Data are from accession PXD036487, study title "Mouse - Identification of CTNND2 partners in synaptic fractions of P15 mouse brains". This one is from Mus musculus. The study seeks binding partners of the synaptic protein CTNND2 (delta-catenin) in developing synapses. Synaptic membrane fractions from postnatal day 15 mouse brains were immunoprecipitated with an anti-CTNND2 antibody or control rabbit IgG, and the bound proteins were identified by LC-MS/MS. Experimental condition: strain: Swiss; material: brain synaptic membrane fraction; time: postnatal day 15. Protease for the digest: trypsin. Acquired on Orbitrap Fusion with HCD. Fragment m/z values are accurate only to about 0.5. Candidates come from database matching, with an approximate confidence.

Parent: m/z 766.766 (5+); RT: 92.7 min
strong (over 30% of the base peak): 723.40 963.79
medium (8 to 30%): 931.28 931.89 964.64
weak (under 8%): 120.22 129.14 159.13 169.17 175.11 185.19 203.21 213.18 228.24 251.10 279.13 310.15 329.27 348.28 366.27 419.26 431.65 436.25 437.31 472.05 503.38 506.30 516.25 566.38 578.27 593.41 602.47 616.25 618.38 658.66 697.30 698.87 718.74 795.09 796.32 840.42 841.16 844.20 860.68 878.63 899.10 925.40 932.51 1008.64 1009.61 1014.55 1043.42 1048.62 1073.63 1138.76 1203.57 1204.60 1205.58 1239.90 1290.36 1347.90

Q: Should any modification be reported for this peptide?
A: No modifications to list.

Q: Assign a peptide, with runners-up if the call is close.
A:
1. FMVQSMFAPPDTSDMEAVWKEAKPEDLMDSKLR, 99%

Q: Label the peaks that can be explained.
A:
a2	251.10
b2	279.13
y4	503.38
y10++	602.47
y22+++	860.68
y24+++	931.28
y25+++	963.79
y10	1203.57
y10 13C	1204.60